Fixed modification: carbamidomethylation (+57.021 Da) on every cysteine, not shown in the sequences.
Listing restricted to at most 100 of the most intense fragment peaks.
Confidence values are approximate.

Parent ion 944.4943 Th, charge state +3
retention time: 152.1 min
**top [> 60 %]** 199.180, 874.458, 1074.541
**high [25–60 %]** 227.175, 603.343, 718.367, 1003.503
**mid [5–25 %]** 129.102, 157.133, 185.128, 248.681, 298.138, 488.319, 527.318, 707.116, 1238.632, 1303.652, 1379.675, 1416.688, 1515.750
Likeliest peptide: IIESQIEDFKIVNDLAEGVDDSILR, 90%
PTMs: none
Molecular formula: C124H203N31O44
Error: +0.4 ppm
Cleavages seen: 10 of 24
Precursor neutral mass: 2830.461 Da
Order taken from the database: S4-I11, N13-L15, G18-V19, S22-R25
Peaks accounted for:
  157.133 int(LA-CO)
  185.128 int(LA)
  199.180 a2
  227.175 b2
  488.319 y4
  603.343 y5
  718.367 y6
  874.458 y8
  1003.503 y9
  1074.541 y10
  1238.632 y22(2+)
  1416.688 y13
  1515.750 y14

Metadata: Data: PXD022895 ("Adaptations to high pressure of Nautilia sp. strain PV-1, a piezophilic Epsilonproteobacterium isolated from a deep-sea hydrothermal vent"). Taxonomy: Nautilia sp. PV-1. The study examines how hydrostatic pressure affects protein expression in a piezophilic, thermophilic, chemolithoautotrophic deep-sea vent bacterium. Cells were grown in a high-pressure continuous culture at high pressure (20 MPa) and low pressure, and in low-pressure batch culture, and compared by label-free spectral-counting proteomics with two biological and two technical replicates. Recorded for this sample: strain: PV-1; material: cells; genome: NZ_CP026530. The protein sample was treated with trypsin for digestion. Acquired on Q Exactive HF.